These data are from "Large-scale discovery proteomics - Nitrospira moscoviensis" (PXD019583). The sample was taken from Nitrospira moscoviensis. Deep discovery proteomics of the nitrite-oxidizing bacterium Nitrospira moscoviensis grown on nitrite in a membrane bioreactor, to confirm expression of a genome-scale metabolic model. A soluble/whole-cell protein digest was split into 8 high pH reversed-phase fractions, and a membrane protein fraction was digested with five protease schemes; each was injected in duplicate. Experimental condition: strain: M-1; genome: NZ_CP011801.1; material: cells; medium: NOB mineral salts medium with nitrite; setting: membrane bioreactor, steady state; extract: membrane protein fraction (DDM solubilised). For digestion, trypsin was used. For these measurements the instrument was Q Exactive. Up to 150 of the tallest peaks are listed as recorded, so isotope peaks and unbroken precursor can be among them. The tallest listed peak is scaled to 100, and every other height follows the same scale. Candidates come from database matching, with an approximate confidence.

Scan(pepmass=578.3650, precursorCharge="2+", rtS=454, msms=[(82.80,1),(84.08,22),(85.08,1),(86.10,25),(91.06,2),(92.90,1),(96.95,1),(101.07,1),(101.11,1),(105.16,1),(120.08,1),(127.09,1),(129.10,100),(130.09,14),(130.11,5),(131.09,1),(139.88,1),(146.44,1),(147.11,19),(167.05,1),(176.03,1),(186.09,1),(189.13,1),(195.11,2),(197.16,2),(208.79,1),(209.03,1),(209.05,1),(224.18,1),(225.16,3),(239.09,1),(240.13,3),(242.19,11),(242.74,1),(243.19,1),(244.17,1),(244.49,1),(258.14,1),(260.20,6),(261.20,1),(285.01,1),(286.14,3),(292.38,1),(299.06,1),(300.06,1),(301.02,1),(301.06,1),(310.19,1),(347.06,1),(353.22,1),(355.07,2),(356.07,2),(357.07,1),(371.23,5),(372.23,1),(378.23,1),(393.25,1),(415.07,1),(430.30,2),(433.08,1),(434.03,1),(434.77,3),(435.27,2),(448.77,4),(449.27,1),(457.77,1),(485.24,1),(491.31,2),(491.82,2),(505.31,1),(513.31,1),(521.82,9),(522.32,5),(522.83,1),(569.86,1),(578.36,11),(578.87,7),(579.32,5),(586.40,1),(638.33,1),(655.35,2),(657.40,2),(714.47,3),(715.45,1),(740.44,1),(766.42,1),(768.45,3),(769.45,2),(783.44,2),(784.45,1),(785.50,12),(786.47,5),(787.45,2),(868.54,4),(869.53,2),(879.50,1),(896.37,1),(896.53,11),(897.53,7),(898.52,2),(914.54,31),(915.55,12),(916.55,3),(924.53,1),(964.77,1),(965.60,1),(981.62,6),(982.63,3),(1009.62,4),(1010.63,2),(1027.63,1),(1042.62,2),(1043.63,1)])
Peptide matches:
1. LKEAQRGLIK (confidence 99%)
Mods: none; Calculated mass: 1154.7135 Da; Error: +1.6 ppm; Share of listed intensity explained: 82%; Bond coverage: 9 of 9; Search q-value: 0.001; Residues whose order the peaks leave open: none
Annotated peaks:
147.11 → y1
260.20 → y2
430.30 → y4
586.40 → y5
714.47 → y6
785.50 → y7
393.25 → y7^2
914.54 → y8
457.77 → y8^2
521.82 → y9^2
242.19 → b2
371.23 → b3
783.44 → b7
896.53 → b8
448.77 → b8^2
1009.62 → b9
505.31 → b9^2
129.10 → y1-H2O
130.09 → y1-NH3
513.31 → y9-NH3^2
224.18 → b2-H2O
225.16 → b2-NH3
353.22 → b3-H2O
766.42 → b7-NH3
879.50 → b8-NH3
868.54 → a8
981.62 → a9
569.86 → prec-NH3^2
578.36 → prec^2
240.13 → int KE-H2O
258.14 → int KE
84.08 → K-NH3 immonium
86.10 → L/I immonium
101.07 → Q immonium
101.11 → K immonium
85.08 → K-NH3 immonium iso1
130.11 → y1-H2O iso1
131.09 → y1-NH3 iso1
243.19 → b2 iso1
261.20 → y2 iso1
372.23 → b3 iso1
449.27 → b8^2 iso1
522.32 → y9^2 iso1
522.83 → y9^2 iso2
578.87 → prec^2 iso1
784.45 → b7 iso1
869.53 → a8 iso1
897.53 → b8 iso1
915.55 → y8 iso1
916.55 → y8 iso2
982.63 → a9 iso1
1010.63 → b9 iso1